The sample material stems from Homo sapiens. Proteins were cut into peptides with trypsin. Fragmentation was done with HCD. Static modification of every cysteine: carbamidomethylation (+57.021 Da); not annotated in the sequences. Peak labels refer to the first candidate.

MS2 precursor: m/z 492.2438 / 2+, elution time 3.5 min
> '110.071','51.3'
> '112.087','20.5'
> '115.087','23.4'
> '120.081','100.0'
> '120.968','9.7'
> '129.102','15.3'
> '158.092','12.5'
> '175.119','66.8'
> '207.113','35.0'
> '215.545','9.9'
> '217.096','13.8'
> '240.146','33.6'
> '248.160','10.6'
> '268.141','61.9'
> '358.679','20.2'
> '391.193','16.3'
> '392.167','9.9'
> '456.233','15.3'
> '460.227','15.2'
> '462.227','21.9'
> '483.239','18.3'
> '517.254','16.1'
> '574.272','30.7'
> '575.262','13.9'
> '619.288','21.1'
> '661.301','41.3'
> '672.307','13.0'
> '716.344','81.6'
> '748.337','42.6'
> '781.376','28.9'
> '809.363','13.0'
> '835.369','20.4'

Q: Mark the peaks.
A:
175.119 y(1)
456.233 y(4)
619.288 y(5)
716.344 y(6)
358.679 y(6)^2
268.141 b(2)
672.307 b(6)
809.363 b(7)
158.092 y(1)-17
240.146 a(2)
781.376 a(7)
483.239 parent-18^2
110.071 imm. H
112.087 imm. R-17

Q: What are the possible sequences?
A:
#1 (-17.03)-QRPYGSHR	99%
Another precursor seems to contribute: FSSSGGGGGGGR [z=2] - y(6) 460.227, y(8) 574.272, y(9) 661.301, y(11) 835.369